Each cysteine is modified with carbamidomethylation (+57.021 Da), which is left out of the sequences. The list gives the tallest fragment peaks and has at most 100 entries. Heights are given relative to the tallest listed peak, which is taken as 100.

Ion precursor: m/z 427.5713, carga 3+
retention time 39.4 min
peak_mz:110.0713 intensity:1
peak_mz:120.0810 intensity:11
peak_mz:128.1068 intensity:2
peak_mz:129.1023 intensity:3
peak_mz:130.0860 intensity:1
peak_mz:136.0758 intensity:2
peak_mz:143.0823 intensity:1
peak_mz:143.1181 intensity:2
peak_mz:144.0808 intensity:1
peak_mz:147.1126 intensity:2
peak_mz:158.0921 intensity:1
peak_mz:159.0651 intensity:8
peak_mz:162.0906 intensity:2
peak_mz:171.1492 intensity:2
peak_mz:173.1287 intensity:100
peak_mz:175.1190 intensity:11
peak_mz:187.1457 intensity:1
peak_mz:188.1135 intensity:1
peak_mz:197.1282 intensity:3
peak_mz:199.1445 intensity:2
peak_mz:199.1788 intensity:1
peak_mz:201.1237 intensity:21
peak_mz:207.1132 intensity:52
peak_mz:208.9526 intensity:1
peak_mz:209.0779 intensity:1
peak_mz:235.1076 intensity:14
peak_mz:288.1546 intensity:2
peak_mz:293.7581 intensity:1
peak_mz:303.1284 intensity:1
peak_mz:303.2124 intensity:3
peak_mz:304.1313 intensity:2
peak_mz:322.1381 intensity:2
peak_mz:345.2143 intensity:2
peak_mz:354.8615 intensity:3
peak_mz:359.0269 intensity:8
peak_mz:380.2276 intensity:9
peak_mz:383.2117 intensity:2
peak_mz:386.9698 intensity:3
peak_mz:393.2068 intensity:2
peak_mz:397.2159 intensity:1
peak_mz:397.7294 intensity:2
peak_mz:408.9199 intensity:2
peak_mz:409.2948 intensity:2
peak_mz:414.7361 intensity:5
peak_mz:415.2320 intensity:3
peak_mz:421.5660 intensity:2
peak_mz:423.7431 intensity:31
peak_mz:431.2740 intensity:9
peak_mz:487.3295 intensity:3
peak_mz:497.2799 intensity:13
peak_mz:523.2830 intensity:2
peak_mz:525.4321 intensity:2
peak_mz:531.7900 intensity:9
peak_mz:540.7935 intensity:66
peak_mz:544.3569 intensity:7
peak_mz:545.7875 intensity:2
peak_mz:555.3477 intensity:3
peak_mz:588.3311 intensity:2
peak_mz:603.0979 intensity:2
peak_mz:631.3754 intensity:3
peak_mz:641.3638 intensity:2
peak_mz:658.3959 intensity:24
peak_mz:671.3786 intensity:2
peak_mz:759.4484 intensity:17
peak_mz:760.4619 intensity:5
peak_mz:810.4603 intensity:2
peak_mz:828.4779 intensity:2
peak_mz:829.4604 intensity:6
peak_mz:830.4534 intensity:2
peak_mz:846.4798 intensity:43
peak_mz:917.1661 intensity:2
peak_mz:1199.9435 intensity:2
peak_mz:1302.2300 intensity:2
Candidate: SLSFSTNLQKR - very high, 99%
Chemical formula: C55H93N17O18; Precursor mass error: +2.8 ppm; Intensity explained: 82%; Stretches of unproven order: S1-L2
Labelled peaks: {"immonium F": 120.0810, "y1-17": 158.0921, "a2": 173.1287, "y1": 175.1190, "b2": 201.1237, "internal SF-28": 207.1132, "internal SF": 235.1076, "b3": 288.1546, "internal STN": 303.1284, "y2": 303.2124, "internal SFS-18": 304.1313, "internal SFS": 322.1381, "y6^2": 380.2276, "y7-18^2": 414.7361, "y7-17^2": 415.2320, "p-18^3": 421.5660, "y7^2": 423.7431, "y3": 431.2740, "y8^2": 497.2799, "y9-18^2": 531.7900, "y9^2": 540.7935, "y4": 544.3569, "y10-18^2": 588.3311, "y5": 658.3959, "y6": 759.4484, "y7-17": 829.4604, "y7": 846.4798}

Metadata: Taxon: Homo sapiens. Digestion enzyme: trypsin. Tandem mass spectra were obtained by HCD.